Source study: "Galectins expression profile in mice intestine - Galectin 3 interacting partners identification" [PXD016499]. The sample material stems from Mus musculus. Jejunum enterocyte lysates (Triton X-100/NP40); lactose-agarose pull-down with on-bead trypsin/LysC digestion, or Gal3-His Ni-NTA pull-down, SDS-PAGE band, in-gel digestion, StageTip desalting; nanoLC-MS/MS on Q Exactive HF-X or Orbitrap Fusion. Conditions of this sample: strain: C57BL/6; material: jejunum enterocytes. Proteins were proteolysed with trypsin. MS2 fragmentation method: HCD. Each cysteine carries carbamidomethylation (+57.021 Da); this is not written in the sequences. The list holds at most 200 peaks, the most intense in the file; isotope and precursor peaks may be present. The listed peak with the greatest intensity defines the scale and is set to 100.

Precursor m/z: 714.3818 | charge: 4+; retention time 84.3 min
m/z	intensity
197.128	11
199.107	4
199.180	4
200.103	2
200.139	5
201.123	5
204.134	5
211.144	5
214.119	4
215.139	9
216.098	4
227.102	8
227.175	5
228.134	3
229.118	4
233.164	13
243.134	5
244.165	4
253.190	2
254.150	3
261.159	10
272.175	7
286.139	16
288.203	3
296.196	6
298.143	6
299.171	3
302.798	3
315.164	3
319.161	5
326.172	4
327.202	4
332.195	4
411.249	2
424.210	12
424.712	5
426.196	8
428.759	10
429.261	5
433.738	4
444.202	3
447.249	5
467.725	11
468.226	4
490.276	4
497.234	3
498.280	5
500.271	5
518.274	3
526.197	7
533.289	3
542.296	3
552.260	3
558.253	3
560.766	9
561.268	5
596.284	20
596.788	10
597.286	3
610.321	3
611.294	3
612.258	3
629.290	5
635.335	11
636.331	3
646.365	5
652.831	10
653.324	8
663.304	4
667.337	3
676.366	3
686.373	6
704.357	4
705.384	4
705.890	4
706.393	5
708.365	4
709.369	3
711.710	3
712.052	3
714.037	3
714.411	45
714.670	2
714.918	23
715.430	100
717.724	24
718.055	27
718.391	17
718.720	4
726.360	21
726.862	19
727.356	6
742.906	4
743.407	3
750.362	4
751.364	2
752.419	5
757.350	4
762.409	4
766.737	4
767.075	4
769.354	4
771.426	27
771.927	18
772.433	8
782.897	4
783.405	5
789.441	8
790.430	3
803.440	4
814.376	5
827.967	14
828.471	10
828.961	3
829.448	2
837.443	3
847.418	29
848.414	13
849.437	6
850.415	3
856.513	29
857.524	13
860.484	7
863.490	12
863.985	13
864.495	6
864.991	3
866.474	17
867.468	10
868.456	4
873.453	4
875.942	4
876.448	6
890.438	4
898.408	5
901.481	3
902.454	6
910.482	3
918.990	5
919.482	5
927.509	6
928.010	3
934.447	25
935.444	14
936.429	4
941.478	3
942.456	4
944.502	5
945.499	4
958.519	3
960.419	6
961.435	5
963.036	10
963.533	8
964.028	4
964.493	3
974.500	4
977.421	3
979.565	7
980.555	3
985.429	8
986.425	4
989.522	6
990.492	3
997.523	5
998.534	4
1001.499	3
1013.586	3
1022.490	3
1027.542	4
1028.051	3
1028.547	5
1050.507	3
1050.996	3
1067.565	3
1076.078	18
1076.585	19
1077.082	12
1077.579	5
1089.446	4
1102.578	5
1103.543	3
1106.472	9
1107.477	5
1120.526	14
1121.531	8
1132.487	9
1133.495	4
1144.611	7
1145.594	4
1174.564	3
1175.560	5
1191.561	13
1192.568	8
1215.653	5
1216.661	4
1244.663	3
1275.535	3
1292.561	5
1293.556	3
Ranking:
- GVEITGFPEAQALGLQVFHAGTALKDGK	0.99
PTMs: none
Formula: C129H204N34O39
Monoisotopic mass: 2853.5025 Da
Precursor mass error: -1.5 ppm
Share of listed intensity explained: 28%
Bond coverage: 18 of 27
Organism: Mus musculus
Neutral mass: 2853.498 Da
Peaks accounted for: 204.134 -> y2; 286.139 -> b3; 299.171 -> int(GLQ); 319.161 -> y3; 426.196 -> int(PEAQ); 447.249 -> y4; 490.276 -> y10-H2O²⁺; 497.234 -> int(PEAQA); 500.271 -> b5; 610.321 -> int(PEAQAL); 676.366 -> a7; 686.373 -> y13²⁺; 704.357 -> b7; 717.724 -> y21³⁺; 718.055 -> y21³⁺ iso1; 718.391 -> y21³⁺ iso2; 718.720 -> y21³⁺ iso3; 742.906 -> y14²⁺; 743.407 -> y14²⁺ iso1; 762.409 -> y15-H2O²⁺; 766.737 -> y22³⁺; 767.075 -> y22³⁺ iso1; 771.426 -> y15²⁺; 771.927 -> y15²⁺ iso1; 772.433 -> y15²⁺ iso2; 783.405 -> b8-H2O; 789.441 -> y8; 827.967 -> y16²⁺; 828.471 -> y16²⁺ iso1; 860.484 -> y9; 863.490 -> y17²⁺; 863.985 -> y17²⁺ iso1; 918.990 -> y18-NH3²⁺; 927.509 -> y18²⁺; 928.010 -> y18²⁺ iso1; 963.036 -> y19²⁺; 963.533 -> y19²⁺ iso1; 964.028 -> y19²⁺ iso2; 989.522 -> b19-NH3²⁺; 1001.499 -> b10; 1027.542 -> y20²⁺; 1028.051 -> y20²⁺ iso1; 1028.547 -> y20²⁺ iso2; 1067.565 -> y21-NH3²⁺; 1076.078 -> y21²⁺; 1076.585 -> y21²⁺ iso1; 1077.082 -> y21²⁺ iso2; 1077.579 -> y21²⁺ iso3; 1144.611 -> y11
Further peaks fit a co-eluting peptide: LDSQNAQGYEWIFIAWSPDHSHVR, 4+, precursor 714.84. Ions: 229.118 -> b2; 411.249 -> y3; 498.280 -> y4; 558.253 -> b5; 629.290 -> b6; 635.335 -> y5; 750.362 -> y6; 757.350 -> b7; 847.418 -> y7; 934.447 -> y8; 1106.472 -> b10; 1120.526 -> y9; 1191.561 -> y10; 1292.561 -> b11